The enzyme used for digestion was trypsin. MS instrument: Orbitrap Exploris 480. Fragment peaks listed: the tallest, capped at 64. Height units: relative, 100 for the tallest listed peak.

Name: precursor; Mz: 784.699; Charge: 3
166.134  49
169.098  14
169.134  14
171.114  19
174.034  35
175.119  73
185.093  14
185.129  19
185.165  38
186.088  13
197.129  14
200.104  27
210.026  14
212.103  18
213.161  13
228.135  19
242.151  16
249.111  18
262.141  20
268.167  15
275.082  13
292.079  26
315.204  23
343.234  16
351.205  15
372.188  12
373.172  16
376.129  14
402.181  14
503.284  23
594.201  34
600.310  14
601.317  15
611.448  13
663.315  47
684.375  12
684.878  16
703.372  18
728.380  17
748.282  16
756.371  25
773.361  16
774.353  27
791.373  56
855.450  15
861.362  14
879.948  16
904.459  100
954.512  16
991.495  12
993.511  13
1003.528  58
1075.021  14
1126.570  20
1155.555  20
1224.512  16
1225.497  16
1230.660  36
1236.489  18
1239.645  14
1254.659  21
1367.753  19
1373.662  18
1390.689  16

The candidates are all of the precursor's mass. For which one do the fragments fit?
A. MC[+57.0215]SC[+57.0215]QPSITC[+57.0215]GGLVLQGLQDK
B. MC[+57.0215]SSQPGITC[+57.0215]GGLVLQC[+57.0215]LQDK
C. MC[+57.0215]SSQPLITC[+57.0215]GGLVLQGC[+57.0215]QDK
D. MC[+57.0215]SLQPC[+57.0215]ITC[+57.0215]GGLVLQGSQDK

B fits best.

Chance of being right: 0.99
Peak annotations: 904.459 is y7; 1003.528 is y8; 791.373 is y6; 663.315 is y5; 1230.660 is y11; 594.201 is b5; 774.353 is y6-NH3; 292.079 is b2; 503.284 is y4; 262.141 is y2; 228.135 is int. GGL; 1236.489 is b12; 1373.662 is y12-NH3; 1390.689 is y12; 879.948 is y16 2+; 373.172 is y3-NH3; 748.282 is b7; 773.361 is y6-H2O; 268.167 is int. PGI; 376.129 is int. TC[+57.0215]GG; 861.362 is b8; 402.181 is int. LQC[+57.0215]; 275.082 is int. C[+57.0215]GG; 372.188 is y3-H2O